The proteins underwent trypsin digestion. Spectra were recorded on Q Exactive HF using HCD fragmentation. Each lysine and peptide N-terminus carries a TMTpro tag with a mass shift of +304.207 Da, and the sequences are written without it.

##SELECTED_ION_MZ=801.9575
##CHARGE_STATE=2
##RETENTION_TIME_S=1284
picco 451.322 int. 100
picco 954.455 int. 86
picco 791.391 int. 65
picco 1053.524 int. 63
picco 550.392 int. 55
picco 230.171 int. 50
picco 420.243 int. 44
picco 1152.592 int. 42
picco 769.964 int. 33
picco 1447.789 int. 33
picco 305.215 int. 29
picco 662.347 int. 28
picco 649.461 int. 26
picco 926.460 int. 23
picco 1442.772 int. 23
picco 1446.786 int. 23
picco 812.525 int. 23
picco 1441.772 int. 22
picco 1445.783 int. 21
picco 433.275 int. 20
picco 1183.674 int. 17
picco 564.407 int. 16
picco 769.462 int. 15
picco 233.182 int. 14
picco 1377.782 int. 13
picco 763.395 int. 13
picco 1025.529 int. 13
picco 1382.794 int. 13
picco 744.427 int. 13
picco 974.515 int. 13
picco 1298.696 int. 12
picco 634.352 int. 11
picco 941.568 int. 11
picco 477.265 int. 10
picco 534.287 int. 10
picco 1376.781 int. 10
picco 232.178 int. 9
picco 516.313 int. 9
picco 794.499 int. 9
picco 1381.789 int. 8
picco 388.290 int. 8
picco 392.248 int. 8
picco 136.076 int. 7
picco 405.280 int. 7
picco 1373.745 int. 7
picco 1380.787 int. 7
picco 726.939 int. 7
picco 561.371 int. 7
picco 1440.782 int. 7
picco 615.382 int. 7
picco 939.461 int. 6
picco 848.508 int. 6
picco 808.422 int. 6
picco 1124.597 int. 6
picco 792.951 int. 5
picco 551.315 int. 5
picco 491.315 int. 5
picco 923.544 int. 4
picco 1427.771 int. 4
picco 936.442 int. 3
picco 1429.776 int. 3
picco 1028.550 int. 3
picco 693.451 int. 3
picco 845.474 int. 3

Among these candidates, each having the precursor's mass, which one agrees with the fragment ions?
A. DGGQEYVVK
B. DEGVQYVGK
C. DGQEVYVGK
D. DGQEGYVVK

Answer: A (DGGQEYVVK).

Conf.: 99%
Interpreted peaks: immonium Y at 136.076; cleaved tag at 305.215; a1+ at 392.248; b1+ at 420.243; y1+ at 451.322; b2+ at 477.265; b3+ at 534.287; y2+ at 550.392; a4+ at 634.352; y3+ at 649.461; b4+ at 662.347; a5+ at 763.395; b5+ at 791.391; precursor-H2O++ at 792.951; y4+ at 812.525; a6+ at 926.460; b6-H2O+ at 936.442; y5+ at 941.568; b6+ at 954.455; a7+ at 1025.529; b7+ at 1053.524; a8+ at 1124.597; b8+ at 1152.592; y8+ at 1183.674
Probable second peptide in the scan: QM[+15.9949]VETELK (2+), giving y2+ at 564.407; y3+ at 693.451; y4+ at 794.499; b4+ at 808.422; y5+ at 923.544